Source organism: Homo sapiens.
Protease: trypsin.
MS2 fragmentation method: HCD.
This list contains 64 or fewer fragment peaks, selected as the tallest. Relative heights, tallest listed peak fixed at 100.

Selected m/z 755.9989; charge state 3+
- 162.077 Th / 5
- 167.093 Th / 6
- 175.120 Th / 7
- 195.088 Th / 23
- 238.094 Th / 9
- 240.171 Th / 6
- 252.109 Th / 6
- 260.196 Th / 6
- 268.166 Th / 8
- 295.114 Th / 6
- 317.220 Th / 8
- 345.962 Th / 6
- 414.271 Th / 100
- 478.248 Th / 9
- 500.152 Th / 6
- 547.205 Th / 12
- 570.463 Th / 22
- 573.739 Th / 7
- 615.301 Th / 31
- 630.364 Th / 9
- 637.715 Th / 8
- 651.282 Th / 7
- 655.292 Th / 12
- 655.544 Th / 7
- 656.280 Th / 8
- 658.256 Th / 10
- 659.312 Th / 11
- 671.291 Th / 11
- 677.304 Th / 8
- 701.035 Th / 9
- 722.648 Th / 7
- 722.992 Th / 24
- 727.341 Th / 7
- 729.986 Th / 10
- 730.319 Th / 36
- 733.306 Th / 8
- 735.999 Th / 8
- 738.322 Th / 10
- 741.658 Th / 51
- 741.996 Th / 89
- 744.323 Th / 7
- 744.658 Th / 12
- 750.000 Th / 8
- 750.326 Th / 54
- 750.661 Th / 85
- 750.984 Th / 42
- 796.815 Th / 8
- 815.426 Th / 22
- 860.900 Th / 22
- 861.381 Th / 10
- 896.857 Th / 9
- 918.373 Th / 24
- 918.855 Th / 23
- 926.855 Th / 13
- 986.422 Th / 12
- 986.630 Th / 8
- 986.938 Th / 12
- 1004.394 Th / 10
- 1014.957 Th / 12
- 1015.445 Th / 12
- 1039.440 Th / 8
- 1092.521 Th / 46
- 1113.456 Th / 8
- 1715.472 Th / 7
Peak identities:
* 260.196 = y2 +IK
* 317.220 = y3 +G
* 414.271 = y4 +P
* 815.426 = y9
* 1092.521 = y12 +GGY
* 615.301 = y13++ +H
* 727.341 = y15++ +HS
* 986.422 = y19++
* 1014.957 = y20++ +G
* 238.094 = b2 +(+43.01)-GH
* 295.114 = b3 +G
* 547.205 = b5 +HD
* 926.855 = b18++
* 750.000 = precursor-H2O+++
* 750.326 = precursor-NH3+++
* 252.109 = int HGG
* 268.166 = int PGI
* 750.661 = precursor-NH3+++ 13C
ID: (+43.01)-GHGHDHEHSHGGYGESGAPGIK [high]
Formula: C94H132N34O33
Share of listed intensity explained: 40%
Species: Homo sapiens